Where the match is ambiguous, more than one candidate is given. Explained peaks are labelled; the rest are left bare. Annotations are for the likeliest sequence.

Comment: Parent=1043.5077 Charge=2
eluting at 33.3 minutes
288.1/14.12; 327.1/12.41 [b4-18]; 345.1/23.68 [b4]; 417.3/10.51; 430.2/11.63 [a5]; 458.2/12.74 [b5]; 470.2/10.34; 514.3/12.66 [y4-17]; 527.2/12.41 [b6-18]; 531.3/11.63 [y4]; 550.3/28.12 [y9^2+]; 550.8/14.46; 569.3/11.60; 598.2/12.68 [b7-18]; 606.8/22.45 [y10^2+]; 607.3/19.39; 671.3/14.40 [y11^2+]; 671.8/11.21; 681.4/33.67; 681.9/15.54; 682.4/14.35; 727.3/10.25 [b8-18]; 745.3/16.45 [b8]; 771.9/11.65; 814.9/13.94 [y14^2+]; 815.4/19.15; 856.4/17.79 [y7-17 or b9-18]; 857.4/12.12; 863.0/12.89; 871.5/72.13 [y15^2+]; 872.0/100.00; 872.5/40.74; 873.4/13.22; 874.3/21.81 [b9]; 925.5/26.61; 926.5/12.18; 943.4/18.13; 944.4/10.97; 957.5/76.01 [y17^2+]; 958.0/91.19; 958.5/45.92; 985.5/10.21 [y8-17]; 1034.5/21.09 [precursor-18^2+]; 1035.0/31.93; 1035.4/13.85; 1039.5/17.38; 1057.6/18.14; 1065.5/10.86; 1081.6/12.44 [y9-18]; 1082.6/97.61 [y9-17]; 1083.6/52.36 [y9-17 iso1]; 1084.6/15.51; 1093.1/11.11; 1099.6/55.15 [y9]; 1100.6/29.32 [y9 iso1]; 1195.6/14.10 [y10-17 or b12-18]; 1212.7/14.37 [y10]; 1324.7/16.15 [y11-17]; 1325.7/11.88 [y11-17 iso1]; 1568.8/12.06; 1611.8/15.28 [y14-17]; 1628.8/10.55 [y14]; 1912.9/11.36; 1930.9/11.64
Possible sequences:
  GDGDLSAEEIPENEVSLRR (prob. 99%)
Theoretical neutral mass: 2084.9974 Da
Share of listed intensity explained: 51%
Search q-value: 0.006
Protein match: Ribosomal RNA processing protein 1 homolog B (RRP1B, Q14684)
Position in protein: 240-258
Organism: Homo sapiens
Order not shown by the fragments: G1-D2, G3-D4, S6-E8, P11-V15, S16-R19

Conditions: Biological source: Homo sapiens. Sample details: strain: HEK293A; material: cells; genotype: co-transfected NTD-RRP1B and CTD-PP1g split TurboID; treatment: biotin labeling; time: 4 h biotin labeling; extract: streptavidin affinity purification, on-bead digestion. Proteolysis was carried out with trypsin. Acquisition: HCD on LTQ Orbitrap. Fragment tolerance: 0.5 m/z.